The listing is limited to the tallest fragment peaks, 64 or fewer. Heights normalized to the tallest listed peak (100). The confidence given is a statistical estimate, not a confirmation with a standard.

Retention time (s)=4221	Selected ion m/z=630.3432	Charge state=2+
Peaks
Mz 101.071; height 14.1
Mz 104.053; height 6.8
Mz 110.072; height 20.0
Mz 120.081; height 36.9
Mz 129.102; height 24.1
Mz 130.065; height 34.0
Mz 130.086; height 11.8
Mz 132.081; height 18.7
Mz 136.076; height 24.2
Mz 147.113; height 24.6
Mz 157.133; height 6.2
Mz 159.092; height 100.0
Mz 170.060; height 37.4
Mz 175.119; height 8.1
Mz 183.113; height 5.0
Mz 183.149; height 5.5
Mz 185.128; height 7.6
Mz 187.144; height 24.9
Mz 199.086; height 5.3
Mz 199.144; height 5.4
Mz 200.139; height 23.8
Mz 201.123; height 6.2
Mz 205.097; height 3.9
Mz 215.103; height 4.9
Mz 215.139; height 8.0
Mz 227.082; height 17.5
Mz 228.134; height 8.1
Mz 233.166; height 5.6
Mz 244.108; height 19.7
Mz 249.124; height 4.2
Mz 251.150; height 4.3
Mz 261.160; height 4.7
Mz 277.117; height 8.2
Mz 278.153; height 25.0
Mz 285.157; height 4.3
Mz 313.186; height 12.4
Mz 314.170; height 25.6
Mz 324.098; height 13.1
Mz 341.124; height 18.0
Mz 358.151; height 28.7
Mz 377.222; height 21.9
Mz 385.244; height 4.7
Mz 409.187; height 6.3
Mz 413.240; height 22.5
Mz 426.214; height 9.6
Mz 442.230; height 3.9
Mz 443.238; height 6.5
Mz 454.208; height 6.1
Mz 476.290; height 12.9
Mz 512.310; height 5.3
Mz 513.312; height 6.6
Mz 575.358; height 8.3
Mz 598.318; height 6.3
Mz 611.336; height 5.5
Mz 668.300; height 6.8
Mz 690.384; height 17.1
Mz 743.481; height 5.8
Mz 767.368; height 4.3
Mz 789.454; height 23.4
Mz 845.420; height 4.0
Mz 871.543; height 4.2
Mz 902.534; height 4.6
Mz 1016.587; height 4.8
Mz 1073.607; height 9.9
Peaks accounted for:
y1 +K	147.113
y2 +M	278.153
y3 +V	377.222
y4 +V	476.290
y5 +V	575.358
y6 +D	690.384
y7 +V	789.454
y8 +I	902.534
y9 +N	1016.587
y10 +G	1073.607
b2 +WG	244.108
b3 +N	358.151
y1-H2O	129.102
y1-NH3	130.086
b3-NH3	341.124
b4-NH3	454.208
b6-NH3	668.300
b7-NH3	767.368
int. VV	199.144
int. NI-CO	200.139
int. VD	215.103
int. NI	228.134
int. GNI	285.157
int. VDV	314.170
int. VDVV	413.240
int. NIVD	442.230
immonium M	104.053
immonium W	159.092
Candidate: WGNIVDVVVMK
Conf.: firm
Modified residues: none
Elemental formula: C58H94N14O15S
Theoretical neutral mass: 1258.6744 Da
Share of listed intensity explained: 54%
Bond coverage: 10 of 10
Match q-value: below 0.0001
Neutral mass: 1258.672 Da

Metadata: Sample species: Drosophila melanogaster. Protein cleavage by trypsin. MS/MS on Q Exactive, fragmentation by HCD.